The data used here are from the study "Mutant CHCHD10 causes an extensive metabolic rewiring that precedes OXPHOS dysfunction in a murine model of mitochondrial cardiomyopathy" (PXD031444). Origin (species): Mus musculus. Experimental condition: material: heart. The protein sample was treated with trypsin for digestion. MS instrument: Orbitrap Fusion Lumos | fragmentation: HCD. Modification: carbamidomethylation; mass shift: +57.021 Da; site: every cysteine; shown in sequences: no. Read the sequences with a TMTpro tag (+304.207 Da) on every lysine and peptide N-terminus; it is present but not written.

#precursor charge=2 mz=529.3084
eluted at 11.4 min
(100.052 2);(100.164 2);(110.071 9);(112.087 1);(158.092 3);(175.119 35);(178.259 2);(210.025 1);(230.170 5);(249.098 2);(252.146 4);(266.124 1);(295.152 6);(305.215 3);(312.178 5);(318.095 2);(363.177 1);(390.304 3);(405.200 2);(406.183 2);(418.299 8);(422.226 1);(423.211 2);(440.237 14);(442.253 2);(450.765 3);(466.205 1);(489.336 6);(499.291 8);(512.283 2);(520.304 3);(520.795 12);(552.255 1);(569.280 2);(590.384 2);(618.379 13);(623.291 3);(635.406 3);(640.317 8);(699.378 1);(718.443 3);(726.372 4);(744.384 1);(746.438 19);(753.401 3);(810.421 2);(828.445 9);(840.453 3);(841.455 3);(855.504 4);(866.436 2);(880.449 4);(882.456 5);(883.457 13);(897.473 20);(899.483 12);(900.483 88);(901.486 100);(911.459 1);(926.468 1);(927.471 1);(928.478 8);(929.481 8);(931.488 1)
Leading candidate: LAEGAHR (0.60) / LEAGAHR (0.10)
These differ by one swap of neighbours.
Precursor neutral mass: 1056.602 Da
Annotated peaks, taking the likeliest candidate: 110.071 = Imm-H, 112.087 = Imm-R-NH3, 158.092 = y1-NH3, 175.119 = y1, 266.124 = int(GAH), 295.152 = y2-NH3, 305.215 = tag ion, 312.178 = y2, 390.304 = a1, 418.299 = b1, 422.226 = y4-H2O, 423.211 = y4-NH3, 440.237 = y4, 442.253 = b6++, 489.336 = b2, 520.304 = precursor-H2O++, 520.795 = precursor-NH3++, 552.255 = y5-NH3, 569.280 = y5, 590.384 = a3, 618.379 = b3, 623.291 = y6-NH3, 640.317 = y6, 718.443 = a5, 746.438 = b5